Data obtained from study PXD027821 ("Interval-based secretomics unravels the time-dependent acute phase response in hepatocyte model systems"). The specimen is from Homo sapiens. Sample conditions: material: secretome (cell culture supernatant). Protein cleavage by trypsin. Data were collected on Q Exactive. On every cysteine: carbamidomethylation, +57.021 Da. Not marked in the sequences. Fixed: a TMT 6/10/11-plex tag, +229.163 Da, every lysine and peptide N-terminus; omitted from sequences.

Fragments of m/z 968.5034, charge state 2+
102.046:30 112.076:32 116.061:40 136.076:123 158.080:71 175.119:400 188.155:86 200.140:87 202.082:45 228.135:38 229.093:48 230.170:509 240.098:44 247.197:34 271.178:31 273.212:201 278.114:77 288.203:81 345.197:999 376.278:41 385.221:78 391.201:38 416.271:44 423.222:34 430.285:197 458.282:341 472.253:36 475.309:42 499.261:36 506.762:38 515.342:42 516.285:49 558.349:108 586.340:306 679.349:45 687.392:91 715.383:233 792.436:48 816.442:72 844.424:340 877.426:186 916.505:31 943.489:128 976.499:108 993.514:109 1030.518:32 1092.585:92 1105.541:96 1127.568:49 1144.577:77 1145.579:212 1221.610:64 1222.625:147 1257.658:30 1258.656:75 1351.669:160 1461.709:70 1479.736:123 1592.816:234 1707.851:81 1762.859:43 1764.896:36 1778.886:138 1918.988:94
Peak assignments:
136.076 → Imm-Y
175.119 → y1
200.140 → int(NL-CO)
202.082 → int(SN)
228.135 → int(NL)
229.093 → int(NN)
230.170 → intact tag
271.178 → y2-NH3
278.114 → int(YN)
288.203 → y2
345.197 → b1
385.221 → y3-NH3
430.285 → a2
458.282 → b2
499.261 → y4-NH3
516.285 → y4
558.349 → a3
586.340 → b3
679.349 → y5
687.392 → a4
715.383 → b4
792.436 → y6
844.424 → b5
943.489 → b6
976.499 → y8-NH3
993.514 → y8
1030.518 → b7
1092.585 → y9
1144.577 → b8
1221.610 → y10
1257.658 → b9
1461.709 → y12-NH3
Likeliest peptide: DLQEEVSNLYNNIR [near certain, 99%]
Molecular formula: C80[13C]4H135N22[15N]O29
Backbone bonds with an ion: 12 of 13
Source protein: E3 UFM1-protein ligase 1 (UFL1, O94874)
Position in protein: 539-552
Neutral mass: 1934.992 Da
Residues the ladder does not order: none